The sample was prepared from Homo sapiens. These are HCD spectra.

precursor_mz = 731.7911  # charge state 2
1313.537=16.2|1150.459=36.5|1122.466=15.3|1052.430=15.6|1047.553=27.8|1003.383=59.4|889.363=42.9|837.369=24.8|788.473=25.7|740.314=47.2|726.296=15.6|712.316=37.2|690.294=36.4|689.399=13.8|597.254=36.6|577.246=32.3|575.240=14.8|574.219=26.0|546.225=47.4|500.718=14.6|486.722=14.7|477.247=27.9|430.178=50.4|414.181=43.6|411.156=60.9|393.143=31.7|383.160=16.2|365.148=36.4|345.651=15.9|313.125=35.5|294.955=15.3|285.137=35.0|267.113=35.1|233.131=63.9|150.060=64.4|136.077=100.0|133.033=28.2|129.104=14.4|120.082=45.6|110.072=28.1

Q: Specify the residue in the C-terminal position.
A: It is methionine (M).

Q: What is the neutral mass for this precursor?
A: The value is 1461.568 Da, the product of (m/z − 1.00728) and 2.

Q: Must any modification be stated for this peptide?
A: Affirmative: cyclisation to pyroglutamate on the N-terminus.

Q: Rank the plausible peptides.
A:
1. (pyro)-QDSPYYEHFYM [high]

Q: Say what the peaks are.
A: Imm-H at 110.07, Imm-F at 120.08, Imm-Y at 136.08, y1 at 150.06, int(EH) at 267.11, int(HF) at 285.14, y2 at 313.13, a4 at 383.16, b4-H2O at 393.14, b4 at 411.16, int(EHF) at 414.18, int(YEH) at 430.18, a5 at 546.23, b5 at 574.22, y8^2+ at 575.24, int(YEHF) at 577.25, y4 at 597.25, int(PYYEH) at 690.29, y5 at 726.30, int(PYYEHF) at 837.37, y6 at 889.36, b8 at 1003.38, y7 at 1052.43, a9 at 1122.47, b9 at 1150.46

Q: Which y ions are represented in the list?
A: y1, y2, y4, y5, y6, y7 and y8.

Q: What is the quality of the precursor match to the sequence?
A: Taking 731.7846 as the calculated m/z, the error equals +8.8 ppm.